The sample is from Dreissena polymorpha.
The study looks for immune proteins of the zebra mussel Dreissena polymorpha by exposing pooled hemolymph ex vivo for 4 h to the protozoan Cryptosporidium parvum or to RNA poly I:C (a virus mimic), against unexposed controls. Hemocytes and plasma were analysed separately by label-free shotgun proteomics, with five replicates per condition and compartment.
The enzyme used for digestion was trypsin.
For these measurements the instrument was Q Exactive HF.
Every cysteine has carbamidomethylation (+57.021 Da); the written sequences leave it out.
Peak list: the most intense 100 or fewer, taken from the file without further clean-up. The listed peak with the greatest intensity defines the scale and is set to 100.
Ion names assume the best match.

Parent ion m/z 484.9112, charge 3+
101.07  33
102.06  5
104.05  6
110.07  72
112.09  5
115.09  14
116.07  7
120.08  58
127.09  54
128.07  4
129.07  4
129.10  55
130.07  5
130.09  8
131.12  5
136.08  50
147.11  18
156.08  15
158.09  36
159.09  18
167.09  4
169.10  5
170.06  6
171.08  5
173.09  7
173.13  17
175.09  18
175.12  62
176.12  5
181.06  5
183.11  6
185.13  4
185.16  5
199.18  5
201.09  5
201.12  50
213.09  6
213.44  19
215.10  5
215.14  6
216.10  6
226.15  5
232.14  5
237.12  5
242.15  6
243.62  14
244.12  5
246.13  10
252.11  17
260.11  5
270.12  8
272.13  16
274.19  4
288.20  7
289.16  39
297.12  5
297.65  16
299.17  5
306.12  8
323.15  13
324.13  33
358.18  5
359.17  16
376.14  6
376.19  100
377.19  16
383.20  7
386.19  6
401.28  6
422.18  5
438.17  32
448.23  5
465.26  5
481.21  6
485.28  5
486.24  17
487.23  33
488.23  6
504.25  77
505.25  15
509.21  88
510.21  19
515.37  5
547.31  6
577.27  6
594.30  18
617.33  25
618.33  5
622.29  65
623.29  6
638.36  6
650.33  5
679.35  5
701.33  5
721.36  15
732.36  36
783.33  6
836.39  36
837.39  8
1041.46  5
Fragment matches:
376.19 y4
509.21 b5
504.25 y5
110.07 immonium H
622.29 b6
175.12 y1
289.16 y3
836.39 b8
732.36 y7
158.09 y1-NH3
324.13 b3
101.07 immonium Q
487.23 y5-NH3
438.17 b4
617.33 y6
510.21 b5 M+1
594.30 a6
252.11 internal HN
377.19 y4 M+1
359.17 y4-NH3
272.13 y3-NH3
721.36 b7
505.25 y5 M+1
243.62 y5-H2O^2
323.15 internal AHN
306.12 b3-H2O
837.39 b8 M+1
242.15 internal IQ
488.23 y5-NH3 M+1
216.10 internal QS
481.21 a5
623.29 b6 M+1
618.33 y6 M+1
215.10 internal VD
112.09 immonium R-NH3
232.14 y2
358.18 y4-H2O
244.12 y5-H2O^2 M+1
299.17 internal NAL
176.12 y1 M+1
185.13 internal AL
Best hit: DAHNALVDIQSGGR (almost certain)
Chemical formula: C59H97N21O22 | Calculated mass: 1451.7117 Da | Precursor mass error: +0.0 ppm | Intensity explained: 60% | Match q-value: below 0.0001 | Order not shown by the fragments: D1-H3